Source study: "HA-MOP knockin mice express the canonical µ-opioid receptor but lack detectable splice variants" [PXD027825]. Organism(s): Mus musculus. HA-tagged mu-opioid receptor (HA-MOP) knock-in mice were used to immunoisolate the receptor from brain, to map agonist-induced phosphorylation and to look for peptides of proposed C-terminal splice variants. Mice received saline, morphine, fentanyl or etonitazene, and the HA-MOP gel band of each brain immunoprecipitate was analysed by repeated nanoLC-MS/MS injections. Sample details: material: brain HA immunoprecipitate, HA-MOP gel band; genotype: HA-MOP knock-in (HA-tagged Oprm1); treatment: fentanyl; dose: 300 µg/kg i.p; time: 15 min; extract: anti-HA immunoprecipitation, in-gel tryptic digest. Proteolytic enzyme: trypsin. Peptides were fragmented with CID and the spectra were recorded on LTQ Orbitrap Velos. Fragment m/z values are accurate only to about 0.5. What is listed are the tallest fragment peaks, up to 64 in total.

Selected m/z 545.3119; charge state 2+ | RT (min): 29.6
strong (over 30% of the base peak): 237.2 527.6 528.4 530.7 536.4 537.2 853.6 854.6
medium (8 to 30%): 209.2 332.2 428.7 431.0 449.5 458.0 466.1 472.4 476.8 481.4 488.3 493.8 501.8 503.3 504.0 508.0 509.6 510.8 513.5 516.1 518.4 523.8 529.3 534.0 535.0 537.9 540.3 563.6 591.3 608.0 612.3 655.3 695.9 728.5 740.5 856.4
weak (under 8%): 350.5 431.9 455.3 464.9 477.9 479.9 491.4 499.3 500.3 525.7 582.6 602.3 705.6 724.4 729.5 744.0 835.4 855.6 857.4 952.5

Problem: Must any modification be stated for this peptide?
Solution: The answer is no.

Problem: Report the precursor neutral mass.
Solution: That works out to 1088.609 Da: (m/z − 1.00728) × 2.

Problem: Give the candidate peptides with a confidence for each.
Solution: HVLQIHQSK (99%)

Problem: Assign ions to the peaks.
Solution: 209.2 = a2; 237.2 = b2; 332.2 = b3-H2O; 472.4 = b8 2+; 476.8 = y8 2+; 481.4 = y4-H2O; 499.3 = y4; 536.4 = parent-H2O 2+; 591.3 = b5; 612.3 = y5; 728.5 = b6; 729.5 = b6 M+1; 740.5 = y6; 835.4 = y7-H2O; 853.6 = y7; 854.6 = y7 M+1; 856.4 = b7; 857.4 = b7 M+1; 952.5 = y8